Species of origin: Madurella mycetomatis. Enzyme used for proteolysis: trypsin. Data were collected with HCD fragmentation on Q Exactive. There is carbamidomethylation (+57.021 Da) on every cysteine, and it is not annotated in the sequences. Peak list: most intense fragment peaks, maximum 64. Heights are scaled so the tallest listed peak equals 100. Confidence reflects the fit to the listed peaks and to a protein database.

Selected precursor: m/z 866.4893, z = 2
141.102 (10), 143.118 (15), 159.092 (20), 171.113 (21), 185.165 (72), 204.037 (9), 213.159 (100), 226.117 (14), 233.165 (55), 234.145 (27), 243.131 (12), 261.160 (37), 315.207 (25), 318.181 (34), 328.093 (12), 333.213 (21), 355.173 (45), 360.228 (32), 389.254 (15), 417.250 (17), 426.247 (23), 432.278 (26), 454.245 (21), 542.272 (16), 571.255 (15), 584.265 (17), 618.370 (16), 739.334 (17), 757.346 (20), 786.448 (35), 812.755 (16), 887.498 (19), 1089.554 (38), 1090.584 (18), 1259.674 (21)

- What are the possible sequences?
  VLFLGISDTPAWVVSK [confident]

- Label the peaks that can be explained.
  234.145 y2, 333.213 y3, 432.278 y4, 786.448 y7, 887.498 y8, 1089.554 y10, 1259.674 y12, 213.159 b2, 360.228 b3, 315.207 y3-18, 185.165 a2, 143.118 int(LG-28), 171.113 int(LG), 233.165 int(LF-28), 261.160 int(LF), 318.181 int(FLG), 454.245 int(PAWV), 159.092 Imm-W

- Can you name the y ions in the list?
  y2, y3, y4, y7, y8, y10 and y12.